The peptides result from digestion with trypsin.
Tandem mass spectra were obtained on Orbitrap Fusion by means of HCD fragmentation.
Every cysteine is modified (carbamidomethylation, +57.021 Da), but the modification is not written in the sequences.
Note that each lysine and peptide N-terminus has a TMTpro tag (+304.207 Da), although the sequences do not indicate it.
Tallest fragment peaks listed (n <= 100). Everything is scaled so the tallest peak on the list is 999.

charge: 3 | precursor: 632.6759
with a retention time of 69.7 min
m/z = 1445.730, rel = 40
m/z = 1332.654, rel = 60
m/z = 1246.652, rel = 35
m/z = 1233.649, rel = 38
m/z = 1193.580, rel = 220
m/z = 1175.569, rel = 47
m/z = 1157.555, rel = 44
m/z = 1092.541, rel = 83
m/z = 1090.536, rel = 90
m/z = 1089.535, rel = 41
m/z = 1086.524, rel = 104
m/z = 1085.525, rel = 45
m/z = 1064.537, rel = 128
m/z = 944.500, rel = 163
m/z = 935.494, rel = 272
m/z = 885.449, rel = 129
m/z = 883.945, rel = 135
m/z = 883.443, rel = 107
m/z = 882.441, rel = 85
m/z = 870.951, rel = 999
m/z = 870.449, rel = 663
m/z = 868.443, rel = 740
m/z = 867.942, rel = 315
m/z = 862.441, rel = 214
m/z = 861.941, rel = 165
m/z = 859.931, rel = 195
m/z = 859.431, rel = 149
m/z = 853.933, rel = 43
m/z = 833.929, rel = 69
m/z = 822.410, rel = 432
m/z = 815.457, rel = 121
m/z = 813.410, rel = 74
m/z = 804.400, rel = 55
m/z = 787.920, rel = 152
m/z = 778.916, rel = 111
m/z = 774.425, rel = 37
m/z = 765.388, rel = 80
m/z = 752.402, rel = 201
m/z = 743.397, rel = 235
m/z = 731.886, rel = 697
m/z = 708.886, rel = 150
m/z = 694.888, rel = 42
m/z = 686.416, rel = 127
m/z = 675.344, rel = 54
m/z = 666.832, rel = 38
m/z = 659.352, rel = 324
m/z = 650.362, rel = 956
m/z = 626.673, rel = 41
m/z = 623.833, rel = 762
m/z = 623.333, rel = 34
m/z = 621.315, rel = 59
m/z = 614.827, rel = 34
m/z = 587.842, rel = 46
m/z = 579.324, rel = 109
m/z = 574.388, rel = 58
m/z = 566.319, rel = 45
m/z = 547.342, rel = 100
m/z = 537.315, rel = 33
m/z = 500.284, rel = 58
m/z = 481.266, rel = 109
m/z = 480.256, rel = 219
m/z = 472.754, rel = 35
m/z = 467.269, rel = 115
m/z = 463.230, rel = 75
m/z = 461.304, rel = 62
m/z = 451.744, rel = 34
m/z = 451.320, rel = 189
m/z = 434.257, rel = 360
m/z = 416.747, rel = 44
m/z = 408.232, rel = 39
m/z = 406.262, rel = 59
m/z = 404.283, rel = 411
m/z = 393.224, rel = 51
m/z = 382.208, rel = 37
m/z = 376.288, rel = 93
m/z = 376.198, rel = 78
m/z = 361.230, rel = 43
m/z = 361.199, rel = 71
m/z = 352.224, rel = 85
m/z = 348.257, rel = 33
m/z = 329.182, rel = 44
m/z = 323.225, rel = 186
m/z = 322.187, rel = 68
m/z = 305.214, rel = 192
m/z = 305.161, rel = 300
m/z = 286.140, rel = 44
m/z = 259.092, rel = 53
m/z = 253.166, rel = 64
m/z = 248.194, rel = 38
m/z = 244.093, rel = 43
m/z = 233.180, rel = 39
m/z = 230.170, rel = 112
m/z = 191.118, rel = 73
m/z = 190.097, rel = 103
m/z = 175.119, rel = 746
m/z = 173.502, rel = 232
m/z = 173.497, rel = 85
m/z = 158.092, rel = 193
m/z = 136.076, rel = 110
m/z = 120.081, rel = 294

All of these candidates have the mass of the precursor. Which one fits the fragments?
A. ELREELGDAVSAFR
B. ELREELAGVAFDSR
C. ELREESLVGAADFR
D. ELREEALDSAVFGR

A fits best.

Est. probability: 99%
Ion assignments: 120.081: imm. F, 158.092: y1-NH3, 175.119: y1, 244.093: internal-GDA, 259.092: internal-EE, 286.140: internal-LGD, 305.161: y2-NH3, 305.214: tag ion, 322.187: y2, 329.182: internal-AVSA, 352.224: b3++, 376.198: y3-NH3, 393.224: y3, 406.262: a1, 408.232: b4-NH3++, 416.747: b4++, 434.257: b1, 463.230: y4-NH3, 472.754: b5-NH3++, 480.256: y4, 481.266: b5++, 547.342: b2, 566.319: b7++, 579.324: y5, 614.827: b8-H2O++, 623.833: b8++, 626.673: precursor-H2O+++, 650.362: y6, 659.352: b9++, 666.832: y12-NH3++, 675.344: y12++, 686.416: b3-NH3, 708.886: b10++, 731.886: y13++, 743.397: b11-H2O++, 752.402: b11++, 765.388: y7, 778.916: b12-H2O++, 787.920: b12++, 804.400: y8-H2O, 815.457: b4-NH3, 822.410: y8, 935.494: y9, 944.500: b5-NH3, 1064.537: y10, 1175.569: y11-H2O, 1193.580: y11, 1246.652: b8, 1332.654: y12-NH3, 1445.730: y13-NH3